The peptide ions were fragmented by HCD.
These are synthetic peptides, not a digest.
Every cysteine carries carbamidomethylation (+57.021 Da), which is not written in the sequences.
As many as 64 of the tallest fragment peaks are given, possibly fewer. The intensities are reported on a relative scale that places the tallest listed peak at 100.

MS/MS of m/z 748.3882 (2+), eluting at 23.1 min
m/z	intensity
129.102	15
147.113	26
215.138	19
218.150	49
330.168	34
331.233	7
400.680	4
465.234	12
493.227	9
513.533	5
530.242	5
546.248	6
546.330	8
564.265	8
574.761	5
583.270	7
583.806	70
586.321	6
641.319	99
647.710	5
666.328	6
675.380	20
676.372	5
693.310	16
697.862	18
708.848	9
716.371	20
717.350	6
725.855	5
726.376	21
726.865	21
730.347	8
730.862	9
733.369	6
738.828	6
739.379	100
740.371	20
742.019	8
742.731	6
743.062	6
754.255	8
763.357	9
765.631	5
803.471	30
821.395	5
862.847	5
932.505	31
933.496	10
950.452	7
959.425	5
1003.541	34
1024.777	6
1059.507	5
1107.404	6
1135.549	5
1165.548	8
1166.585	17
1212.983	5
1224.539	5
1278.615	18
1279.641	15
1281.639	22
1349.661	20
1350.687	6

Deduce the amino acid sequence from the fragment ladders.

Precursor m/z 748.3882 at 2+ works out to 1494.762 Da neutral mass.

Here is the y series, read from the C-terminus and starting from water plus a proton (19.018):
y1 147.113: +128.095 = K
y2 218.150: +71.037 = A
y3 331.233: +113.083 = L/I
y5 546.330: +215.097 = a gap consistent with N + T, or Q + S
y6 675.380: +129.050 = E
y7 803.471: +128.091 = K
y8 932.505: +129.034 = E
y9 1003.541: +71.036 = A
y10 1166.585: +163.044 = Y
Gap from the last y ion to MH+: 329.18 = an unassigned stretch

b ladder as read from the N-terminus, with a proton (1.007) as the base:
b2 215.138: +214.131 = a gap consistent with L/I + T
b3 330.168: +115.030 = D
b4 493.227: +163.059 = Y
b5 564.265: +71.038 = A
b6 693.310: +129.045 = E
b7 821.395: +128.085 = K
b8 950.452: +129.057 = E
b10 1165.548: +215.096 = a gap consistent with N + T, or Q + S
b11 1278.615: +113.067 = L/I
b12 1349.661: +71.046 = A
Taking water and the last b ion from MH+ leaves 128.10 = K

The steps fix [gap 214.131]DYAEKE[gap 215.096]LAK, where a mass stands for residues that they leave open. Leu and Ile weigh the same, so both are written L.

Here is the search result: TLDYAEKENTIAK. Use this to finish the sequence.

Gap 214.131 -> TL (214.132)
Gap 215.096 -> NT (215.091)
Whole peptide: calculated 1494.757 Da, measured 1494.762.

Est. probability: 99%
Annotation: 129.102 y1-18 | 147.113 y1 | 215.138 b2 | 218.150 y2 | 330.168 b3 | 331.233 y3 | 465.234 a4 | 493.227 b4 | 546.248 b5-18 | 546.330 y5 | 564.265 b5 | 574.761 b10-17^2 | 583.270 b10^2 | 583.806 y10^2 | 641.319 y11^2 | 666.328 b12-18^2 | 675.380 y6 | 693.310 b6 | 697.862 y12^2 | 739.379 parent-18^2 | 803.471 y7 | 821.395 b7 | 932.505 y8 | 950.452 b8 | 1003.541 y9 | 1165.548 b10 | 1166.585 y10 | 1278.615 b11 | 1281.639 y11 | 1349.661 b12